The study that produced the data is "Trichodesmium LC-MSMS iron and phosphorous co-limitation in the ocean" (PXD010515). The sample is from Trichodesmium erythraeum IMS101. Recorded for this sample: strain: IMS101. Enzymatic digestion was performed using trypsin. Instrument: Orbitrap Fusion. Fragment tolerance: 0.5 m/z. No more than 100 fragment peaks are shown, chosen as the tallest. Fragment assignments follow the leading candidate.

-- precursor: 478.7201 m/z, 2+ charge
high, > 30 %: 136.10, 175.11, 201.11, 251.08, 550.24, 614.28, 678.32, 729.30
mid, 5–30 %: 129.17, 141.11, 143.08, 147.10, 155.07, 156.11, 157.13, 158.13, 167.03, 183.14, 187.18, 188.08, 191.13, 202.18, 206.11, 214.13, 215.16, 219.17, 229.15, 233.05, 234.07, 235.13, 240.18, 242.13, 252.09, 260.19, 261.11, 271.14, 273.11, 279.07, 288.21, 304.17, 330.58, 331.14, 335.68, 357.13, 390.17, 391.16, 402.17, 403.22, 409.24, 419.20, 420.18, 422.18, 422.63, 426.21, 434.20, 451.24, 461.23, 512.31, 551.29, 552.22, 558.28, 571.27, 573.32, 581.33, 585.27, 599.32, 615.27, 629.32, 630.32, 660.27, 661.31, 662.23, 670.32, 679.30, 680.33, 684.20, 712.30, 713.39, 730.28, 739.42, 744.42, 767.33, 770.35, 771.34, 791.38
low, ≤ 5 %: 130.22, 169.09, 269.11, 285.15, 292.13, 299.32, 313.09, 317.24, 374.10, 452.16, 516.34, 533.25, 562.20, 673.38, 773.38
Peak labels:
ion	m/z
immonium Y	136.10
y1-H2O	157.13
y1	175.11
a2	251.08
y2-NH3	271.14
b2	279.07
y2	288.21
b3-NH3	390.17
y3-NH3	402.17
y3	419.20
y3 iso1	420.18
y4-NH3	533.25
y4	550.24
y4 iso1	551.29
y5-NH3	661.31
y5-NH3 iso1	662.23
y5	678.32
y5 iso1	679.30
Putative IDs:
#1 DYQMMLR - 0.99
Theoretical neutral mass: 955.4256 Da
Precursor mass error: +0.1 ppm
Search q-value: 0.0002
Source protein: Sulfite reductase [ferredoxin] (Tery_3544, Q10YP3)
Residues: 72-78
Stretches of unproven order: D1-Y2